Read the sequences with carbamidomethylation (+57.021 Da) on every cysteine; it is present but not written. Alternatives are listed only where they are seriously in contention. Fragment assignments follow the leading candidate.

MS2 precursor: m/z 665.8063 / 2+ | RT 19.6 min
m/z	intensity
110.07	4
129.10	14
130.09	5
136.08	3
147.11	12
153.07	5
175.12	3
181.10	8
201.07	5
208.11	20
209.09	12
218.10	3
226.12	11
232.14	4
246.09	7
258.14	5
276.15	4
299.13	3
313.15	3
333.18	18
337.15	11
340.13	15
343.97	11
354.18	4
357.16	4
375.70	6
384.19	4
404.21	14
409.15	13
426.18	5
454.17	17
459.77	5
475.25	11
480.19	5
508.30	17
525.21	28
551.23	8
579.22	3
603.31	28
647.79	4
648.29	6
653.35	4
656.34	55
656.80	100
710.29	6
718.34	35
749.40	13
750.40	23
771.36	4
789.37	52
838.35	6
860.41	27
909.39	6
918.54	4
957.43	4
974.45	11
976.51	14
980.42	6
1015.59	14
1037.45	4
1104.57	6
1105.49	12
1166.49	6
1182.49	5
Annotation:
- y1-H2O, 129.10
- y1-NH3, 130.09
- y1, 147.11
- b2-H2O, 208.11
- b2-NH3, 209.09
- internal-MN-CO, 218.10
- b2, 226.12
- internal-MN, 246.09
- y2-H2O, 258.14
- y2, 276.15
- y3, 333.18
- b3-NH3, 340.13
- b3, 357.16
- y4, 404.21
- b4-NH3, 454.17
- y5, 475.25
- b5-NH3, 525.21
- y7, 603.31
- precursor-H2O++, 656.80
- b7-H2O, 710.29
- y8, 718.34
- y9-H2O, 771.36
- y9, 789.37
- b9-H2O, 838.35
- y10, 860.41
- b10-H2O, 909.39
- y11-NH3, 957.43
- y11, 974.45
- b11-H2O, 980.42
- b12-H2O, 1037.45
- y12, 1105.49
- b13-H2O, 1166.49
Rank 1: QPMNAADGAAAGEK (confidence 99%)
Modifications: none; Molecular formula: C53H87N17O21S; Share of listed intensity explained: 65%; Source protein: Amino acid transporter heavy chain SLC3A2 (Slc3a2, P10852); Measured neutral mass: 1329.598 Da; Order taken from the database: Q1-P2, G8-A9

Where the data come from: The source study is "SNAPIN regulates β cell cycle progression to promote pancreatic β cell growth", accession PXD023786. The sample derives from Mus musculus. Recorded for this sample: strain: Min6; material: pancreatic beta cell line cells; treatment: anti-Flag pull-down; extract: Flag immunoprecipitation eluate. The protease here was trypsin. The instrument in this experiment was Orbitrap Fusion Lumos; ions were fragmented by HCD.